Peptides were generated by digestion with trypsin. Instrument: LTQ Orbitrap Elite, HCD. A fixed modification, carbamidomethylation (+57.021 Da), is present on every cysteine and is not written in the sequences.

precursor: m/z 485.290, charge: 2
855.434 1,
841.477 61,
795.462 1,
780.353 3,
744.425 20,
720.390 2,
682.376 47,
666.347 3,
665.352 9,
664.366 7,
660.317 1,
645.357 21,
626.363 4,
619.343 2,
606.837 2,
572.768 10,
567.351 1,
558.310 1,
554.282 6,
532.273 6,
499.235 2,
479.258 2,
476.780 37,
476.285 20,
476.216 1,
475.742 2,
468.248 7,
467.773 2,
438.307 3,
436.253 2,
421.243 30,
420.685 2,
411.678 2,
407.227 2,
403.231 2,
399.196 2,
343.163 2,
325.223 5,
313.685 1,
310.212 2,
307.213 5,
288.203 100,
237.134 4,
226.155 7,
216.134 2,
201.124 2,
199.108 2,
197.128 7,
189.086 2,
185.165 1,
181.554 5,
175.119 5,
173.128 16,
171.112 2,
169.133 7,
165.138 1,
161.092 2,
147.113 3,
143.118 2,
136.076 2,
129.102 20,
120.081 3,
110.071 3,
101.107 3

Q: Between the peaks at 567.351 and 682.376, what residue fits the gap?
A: That is a gap of 115.025, so it matches aspartate (D) (residue mass 115.027).

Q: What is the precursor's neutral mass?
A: 968.565 Da, i.e. (m/z − 1.00728) × 2.

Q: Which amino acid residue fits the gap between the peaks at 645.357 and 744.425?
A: A difference of 99.068 is observed; it matches valine (V), residue mass 99.068.

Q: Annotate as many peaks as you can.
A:
a1: 101.107
PV-CO internal: 169.133
y1: 175.119
PV internal: 197.128
b2: 226.155
y2: 288.203
b3-H2O: 307.213
PVL internal: 310.212
b3: 325.223
y3: 403.231
y7 2+: 421.243
b4: 438.307
prec-H2O 2+: 476.285
prec-NH3 2+: 476.780
y4: 532.273
PVLED internal: 554.282
b5: 567.351
y5: 645.357
b6-H2O: 664.366
b6-NH3: 665.352
b6: 682.376
y6: 744.425
b7: 795.462
y7: 841.477

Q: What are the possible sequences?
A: KPVLEDLR
Match confidence: firm
Alternatives: n/a

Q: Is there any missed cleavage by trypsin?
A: None.

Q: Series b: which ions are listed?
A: b2, b3, b4, b5, b6 and b7.

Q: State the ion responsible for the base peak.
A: The ion observed at m/z 288.203 is y2. It represents the last 2 residues (LR), charge 1+.

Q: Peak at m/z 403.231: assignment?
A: m/z: 403.231 | Ion: y3 | Description: the last 3 residues (DLR), charge 1+